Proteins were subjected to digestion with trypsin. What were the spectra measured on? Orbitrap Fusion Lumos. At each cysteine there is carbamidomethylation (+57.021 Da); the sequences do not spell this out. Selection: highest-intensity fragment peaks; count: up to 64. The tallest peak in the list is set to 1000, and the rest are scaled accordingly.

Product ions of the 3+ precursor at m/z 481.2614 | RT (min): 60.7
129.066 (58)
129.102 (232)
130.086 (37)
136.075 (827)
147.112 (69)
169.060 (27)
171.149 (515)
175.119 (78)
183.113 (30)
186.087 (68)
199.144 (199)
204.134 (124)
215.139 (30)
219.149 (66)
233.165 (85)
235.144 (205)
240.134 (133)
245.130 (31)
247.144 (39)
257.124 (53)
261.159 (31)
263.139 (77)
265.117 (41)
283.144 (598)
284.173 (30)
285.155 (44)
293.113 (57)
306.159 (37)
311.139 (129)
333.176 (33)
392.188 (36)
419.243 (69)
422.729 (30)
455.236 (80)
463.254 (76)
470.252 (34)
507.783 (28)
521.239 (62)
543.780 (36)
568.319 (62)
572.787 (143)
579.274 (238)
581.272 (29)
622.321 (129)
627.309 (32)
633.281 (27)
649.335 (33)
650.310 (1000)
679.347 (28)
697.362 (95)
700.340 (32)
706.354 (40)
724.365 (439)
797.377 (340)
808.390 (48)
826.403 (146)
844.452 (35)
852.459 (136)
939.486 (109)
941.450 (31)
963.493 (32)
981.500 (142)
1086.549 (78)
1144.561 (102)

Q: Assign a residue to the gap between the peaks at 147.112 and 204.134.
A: Gap 57.022: glycine (G), residue mass 57.021.

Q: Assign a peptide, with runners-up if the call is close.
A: VVVYEKPFFEGK
Conf.: 99%

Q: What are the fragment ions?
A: y1-H2O at 129.102 | y1-NH3 at 130.086 | imm(Y) at 136.075 | y1 at 147.112 | a2 at 171.149 | b2 at 199.144 | y2 at 204.134 | y3 at 333.176 | int PFFE at 521.239 | y9 2+ at 572.787 | y10 2+ at 622.321 | y5 at 627.309 | y6-H2O at 706.354 | y6 at 724.365 | y7 at 852.459 | y8-H2O at 963.493 | y8 at 981.500 | y9 at 1144.561
Apparently also in the isolation window: YFACLMR/2 at m/z 480.72, with y1 at 175.119 | y2 at 306.159 | b2 at 311.139 | y3 at 419.243 | y4 at 579.274 | y5 at 650.310 | y6 at 797.377